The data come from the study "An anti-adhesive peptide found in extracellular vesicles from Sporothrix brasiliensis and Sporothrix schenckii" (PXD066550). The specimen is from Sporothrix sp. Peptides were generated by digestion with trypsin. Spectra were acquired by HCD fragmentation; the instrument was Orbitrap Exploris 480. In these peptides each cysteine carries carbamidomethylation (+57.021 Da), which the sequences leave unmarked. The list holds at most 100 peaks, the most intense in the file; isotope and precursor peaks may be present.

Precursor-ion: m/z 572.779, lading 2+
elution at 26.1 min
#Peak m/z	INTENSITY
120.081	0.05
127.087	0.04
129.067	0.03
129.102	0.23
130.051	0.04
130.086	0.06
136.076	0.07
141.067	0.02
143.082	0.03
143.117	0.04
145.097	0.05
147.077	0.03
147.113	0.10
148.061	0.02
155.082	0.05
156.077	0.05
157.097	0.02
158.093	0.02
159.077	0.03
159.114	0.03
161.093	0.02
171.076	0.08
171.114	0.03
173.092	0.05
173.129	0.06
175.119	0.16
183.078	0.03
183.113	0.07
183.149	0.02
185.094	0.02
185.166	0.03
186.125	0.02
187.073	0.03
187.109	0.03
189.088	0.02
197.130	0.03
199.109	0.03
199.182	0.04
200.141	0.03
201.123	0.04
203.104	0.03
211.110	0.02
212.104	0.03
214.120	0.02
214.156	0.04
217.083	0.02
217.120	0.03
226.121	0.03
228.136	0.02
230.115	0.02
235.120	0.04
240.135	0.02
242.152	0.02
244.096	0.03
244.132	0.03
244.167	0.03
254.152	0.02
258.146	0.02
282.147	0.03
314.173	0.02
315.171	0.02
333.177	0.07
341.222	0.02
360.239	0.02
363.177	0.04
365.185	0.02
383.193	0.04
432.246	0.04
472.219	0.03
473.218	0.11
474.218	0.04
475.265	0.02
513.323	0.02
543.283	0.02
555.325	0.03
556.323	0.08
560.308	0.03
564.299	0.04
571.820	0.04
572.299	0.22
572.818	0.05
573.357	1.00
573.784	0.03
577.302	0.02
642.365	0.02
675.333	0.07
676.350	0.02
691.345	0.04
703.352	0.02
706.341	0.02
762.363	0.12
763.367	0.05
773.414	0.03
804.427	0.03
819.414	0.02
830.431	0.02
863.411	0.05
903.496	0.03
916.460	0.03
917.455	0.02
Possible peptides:
#1 (pyro)-QVATSDQVGEK 0.99
PTMs: cyclisation to pyroglutamate on the N-terminus
Elemental formula: C47H77N13O20
Calculated monoisotopic mass: 1143.5408 Da
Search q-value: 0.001
Protein: L-type lectin-like domain-containing protein (SEUCBS140593_002641, A0ABP0B8Z7)
Residues: 334-344
Precursor neutral mass: 1143.543 Da
Residues the ladder does not order: Q1-V2, G9-E10
What each peak is: y1 147.113 | y3 333.177 | y4 432.246 | y5 560.308 | y6 675.333 | y7 762.363 | y8 863.411 | b2 211.110 | b3 282.147 | b4 383.193 | y1-H2O 129.102 | y1-NH3 130.086 | y2-H2O 258.146 | y5-NH3 543.283 | b4-H2O 365.185 | a2 183.113 | a3 254.152 | y7 M+1 763.367